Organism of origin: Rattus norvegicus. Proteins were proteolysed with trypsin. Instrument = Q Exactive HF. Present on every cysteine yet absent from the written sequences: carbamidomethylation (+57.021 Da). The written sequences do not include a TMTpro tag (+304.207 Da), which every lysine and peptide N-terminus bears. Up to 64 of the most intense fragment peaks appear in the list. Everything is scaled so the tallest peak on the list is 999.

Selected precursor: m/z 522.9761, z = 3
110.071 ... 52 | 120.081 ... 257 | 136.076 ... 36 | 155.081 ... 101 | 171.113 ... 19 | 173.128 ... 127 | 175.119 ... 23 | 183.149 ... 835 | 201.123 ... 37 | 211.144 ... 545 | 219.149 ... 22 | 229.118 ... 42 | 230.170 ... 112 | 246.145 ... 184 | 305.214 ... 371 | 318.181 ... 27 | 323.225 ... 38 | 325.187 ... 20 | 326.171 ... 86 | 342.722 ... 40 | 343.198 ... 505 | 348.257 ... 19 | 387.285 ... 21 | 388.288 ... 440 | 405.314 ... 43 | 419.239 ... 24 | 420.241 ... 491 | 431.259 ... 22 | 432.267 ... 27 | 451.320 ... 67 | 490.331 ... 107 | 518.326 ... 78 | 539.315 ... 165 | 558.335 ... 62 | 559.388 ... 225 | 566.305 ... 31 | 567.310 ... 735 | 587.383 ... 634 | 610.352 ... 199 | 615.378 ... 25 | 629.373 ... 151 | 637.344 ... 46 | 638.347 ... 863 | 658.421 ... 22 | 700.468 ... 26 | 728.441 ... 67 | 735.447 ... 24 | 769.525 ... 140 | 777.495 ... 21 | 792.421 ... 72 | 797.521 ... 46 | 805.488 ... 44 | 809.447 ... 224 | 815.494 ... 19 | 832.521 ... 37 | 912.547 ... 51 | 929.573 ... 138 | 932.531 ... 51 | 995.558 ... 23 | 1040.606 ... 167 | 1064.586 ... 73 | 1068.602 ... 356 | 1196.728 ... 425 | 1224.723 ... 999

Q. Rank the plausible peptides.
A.
- DFAPGKPLN (very strong)

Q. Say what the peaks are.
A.
- 120.081: Imm-F
- 155.081: internal PG
- 183.149: internal PL-CO
- 211.144: internal PL
- 229.118: y2-NH3
- 246.145: y2
- 305.214: whole tag
- 325.187: y3-H2O
- 326.171: y3-NH3
- 343.198: y3
- 420.241: b1
- 490.331: internal GK
- 539.315: a2
- 567.310: b2
- 587.383: internal PGK
- 610.352: a3
- 638.347: b3
- 658.421: internal APGK
- 700.468: internal GKPL
- 792.421: b5
- 797.521: internal PGKPL
- 815.494: y5-NH3
- 832.521: y5
- 912.547: y6-NH3
- 929.573: y6
- 1196.728: a6
- 1224.723: b6

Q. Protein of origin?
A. Aconitate hydratase, mitochondrial (Aco2, Q9ER34), residues 731 to 739.

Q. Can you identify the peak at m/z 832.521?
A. At m/z 832.521: y5, corresponding to the last 5 residues (GKPLN), charge 1+.

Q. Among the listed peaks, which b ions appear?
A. b1, b2, b3, b5 and b6.